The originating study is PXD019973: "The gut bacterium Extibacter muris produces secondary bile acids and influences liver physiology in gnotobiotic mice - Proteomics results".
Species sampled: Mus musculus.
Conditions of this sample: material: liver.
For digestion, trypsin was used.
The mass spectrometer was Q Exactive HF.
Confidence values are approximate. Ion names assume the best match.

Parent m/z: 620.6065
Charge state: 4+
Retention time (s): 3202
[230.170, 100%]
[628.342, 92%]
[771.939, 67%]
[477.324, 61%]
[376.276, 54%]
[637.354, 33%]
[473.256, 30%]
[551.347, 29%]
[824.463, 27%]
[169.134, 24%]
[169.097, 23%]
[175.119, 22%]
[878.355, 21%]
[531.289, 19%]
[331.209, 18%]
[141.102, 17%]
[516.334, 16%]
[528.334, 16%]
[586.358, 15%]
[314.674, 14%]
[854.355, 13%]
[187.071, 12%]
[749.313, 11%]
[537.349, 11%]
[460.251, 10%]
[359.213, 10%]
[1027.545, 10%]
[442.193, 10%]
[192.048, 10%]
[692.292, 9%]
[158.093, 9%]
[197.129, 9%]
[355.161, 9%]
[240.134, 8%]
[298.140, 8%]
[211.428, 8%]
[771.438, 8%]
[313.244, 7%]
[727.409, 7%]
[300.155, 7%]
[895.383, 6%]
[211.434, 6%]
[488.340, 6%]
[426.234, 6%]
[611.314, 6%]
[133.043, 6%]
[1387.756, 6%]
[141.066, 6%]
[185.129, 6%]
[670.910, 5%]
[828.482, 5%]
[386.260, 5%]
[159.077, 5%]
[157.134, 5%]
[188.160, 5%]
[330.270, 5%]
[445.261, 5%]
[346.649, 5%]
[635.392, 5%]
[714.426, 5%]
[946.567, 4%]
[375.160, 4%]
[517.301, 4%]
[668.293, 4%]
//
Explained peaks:
- y1, 175.119
- y3, 331.209
- y4, 460.251
- y5, 531.289
- y6, 628.342
- y6 2+, 314.674
- y7, 727.409
- y8, 824.463
- b2, 159.077
- b3, 516.334
- b6 2+, 551.347
- b8 2+, 635.392
- b9 2+, 670.910
- b10 2+, 714.426
- b11 2+, 771.939
- b12 2+, 828.482
- y1-NH3, 158.093
- y6-NH3, 611.314
- b2-H2O, 141.066
- a3, 488.340
- int(PAA), 240.134
- int(PAE), 298.140
- int(PAEG), 355.161
- int(PAASD), 442.193
- int(K(+229.16)PM), 586.358
- whole tag, 230.170
Likeliest peptide: ASK(+229.16)PMK(+229.16)PAASDLPVPAEGVR
How sure: 0.99
Also possible: none found
Modified residues: a TMT 6/10/11-plex tag on K3 and a TMT 6/10/11-plex tag on K6 | Chemical formula: C104[13C]8H189N27[15N]2O31S | Monoisotopic mass: 2478.4034 Da | Precursor error: -2.6 ppm | Share of listed intensity explained: 52% | Backbone bonds with an ion: 14 of 19 | Species: Mus musculus | Stretches of unproven order: A1-S2, P4-K6, P7-A8, G18-V19